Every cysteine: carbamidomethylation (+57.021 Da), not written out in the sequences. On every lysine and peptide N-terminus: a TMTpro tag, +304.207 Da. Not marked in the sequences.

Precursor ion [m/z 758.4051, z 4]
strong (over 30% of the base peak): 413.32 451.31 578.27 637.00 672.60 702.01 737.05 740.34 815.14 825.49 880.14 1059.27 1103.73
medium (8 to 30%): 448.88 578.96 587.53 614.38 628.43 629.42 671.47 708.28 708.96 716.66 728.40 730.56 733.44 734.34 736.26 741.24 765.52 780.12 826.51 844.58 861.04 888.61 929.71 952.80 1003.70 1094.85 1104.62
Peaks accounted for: 451.31 = y1; 614.38 = y2; 671.47 = y3; 728.40 = y4; 825.49 = y5; 413.32 = y5^2+; 448.88 = y6^2+; 628.43 = y9^2+; 702.01 = y10^2+; 780.12 = y12^2+; 844.58 = y13^2+; 880.14 = y14^2+; 929.71 = y15^2+; 733.44 = b3; 765.52 = b11^2+; 815.14 = b12^2+; 888.61 = b13^2+; 1003.70 = b15^2+; 1103.73 = b17^2+; 1059.27 = b16-H2O^2+; 1094.85 = b17-H2O^2+; 826.51 = y5 iso1
Suggested sequence: LEWPLTEVAEGVFETEAPGGYK (0.99)
PTMs: only the fixed ones; Molecular formula: C128[13C]14H214N26[15N]4O42; Calculated mass: 3029.5883 Da; Mass error: +1.0 ppm; From protein: Glyoxalase domain-containing protein 4 (GLOD4, Q9HC38); Taxon: Homo sapiens; Precursor neutral mass: 3029.591 Da; Order not fixed by the main ion series: L1-W3, P4-E7, E14-T15

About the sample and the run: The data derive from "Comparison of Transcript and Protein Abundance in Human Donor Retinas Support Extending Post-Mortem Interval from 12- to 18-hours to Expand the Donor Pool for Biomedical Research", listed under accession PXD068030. Organism of origin: Homo sapiens. The sample: material: retina (macular punch inferior to fovea); mixed in multiplex: post-mortem interval 12 h and 18 h, 7 donors; fraction: high pH fraction 28% acetonitrile. Digestion was done with trypsin. The instrument was Orbitrap Eclipse, and the fragmentation method was CID. Fragments were measured at unit resolution, so match them within 0.5 m/z.